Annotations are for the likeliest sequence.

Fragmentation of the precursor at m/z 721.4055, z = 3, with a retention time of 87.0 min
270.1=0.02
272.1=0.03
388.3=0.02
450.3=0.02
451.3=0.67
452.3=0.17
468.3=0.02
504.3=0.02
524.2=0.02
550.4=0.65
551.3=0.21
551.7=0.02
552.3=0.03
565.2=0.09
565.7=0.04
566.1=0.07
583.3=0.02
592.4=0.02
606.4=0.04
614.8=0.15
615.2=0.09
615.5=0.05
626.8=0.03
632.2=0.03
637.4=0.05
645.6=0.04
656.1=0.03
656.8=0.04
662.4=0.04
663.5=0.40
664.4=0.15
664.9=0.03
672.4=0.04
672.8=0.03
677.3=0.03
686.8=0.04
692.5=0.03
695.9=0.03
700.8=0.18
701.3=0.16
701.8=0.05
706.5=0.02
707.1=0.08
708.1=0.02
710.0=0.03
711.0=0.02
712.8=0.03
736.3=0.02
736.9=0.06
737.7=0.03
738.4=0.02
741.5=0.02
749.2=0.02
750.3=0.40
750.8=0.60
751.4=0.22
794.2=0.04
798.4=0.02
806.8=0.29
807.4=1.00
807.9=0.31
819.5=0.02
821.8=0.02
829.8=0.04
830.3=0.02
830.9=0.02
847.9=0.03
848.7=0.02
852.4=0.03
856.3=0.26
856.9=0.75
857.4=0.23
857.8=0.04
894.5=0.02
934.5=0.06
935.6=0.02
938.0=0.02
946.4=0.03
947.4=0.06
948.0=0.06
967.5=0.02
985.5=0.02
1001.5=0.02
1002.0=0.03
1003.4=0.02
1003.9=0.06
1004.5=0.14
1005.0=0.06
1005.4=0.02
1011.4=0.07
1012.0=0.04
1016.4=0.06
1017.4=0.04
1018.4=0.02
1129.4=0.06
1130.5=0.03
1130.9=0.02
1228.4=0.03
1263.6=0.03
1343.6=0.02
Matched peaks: {"y1": 451.3, "y1+i": 452.3, "b1": 468.3, "y2": 550.4, "y2+i": 551.3, "b7²⁺ or y8-H2O²⁺": 565.2, "b8²⁺": 614.8, "b2": 615.2, "y3": 663.5, "y3+i": 664.4, "b10²⁺": 700.8, "b11²⁺": 750.8, "b12²⁺": 807.4, "y5": 819.5, "b13²⁺": 856.9, "y6": 934.5, "y6+i": 935.6, "b6": 1016.4, "b6+i": 1017.4, "b7": 1129.4, "b7+i": 1130.5, "b9": 1343.6}
First choice: [+304.2071]-YFNDGDIVDGVIVK[+304.2071]
Probability correct: 0.99
Modified residues: a TMTpro tag on the N-terminus and a TMTpro tag on K14; Molecular formula: C87[13C]14H158N18[15N]4O29; Precursor error: +1.4 ppm; Cleavages seen: 10 of 13; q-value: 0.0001; Precursor neutral mass: 2161.195 Da

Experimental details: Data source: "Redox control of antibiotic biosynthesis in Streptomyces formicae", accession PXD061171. The sample derives from Streptomyces formicae. Conditions of this sample: material: whole-cell biomass; medium: SFM agar; time: 5 days growth. Proteins were digested with trypsin. Mass spectrometer: Orbitrap Eclipse. Fragmentation method: CID. Fragment masses are of low resolution, good to about 0.5 m/z.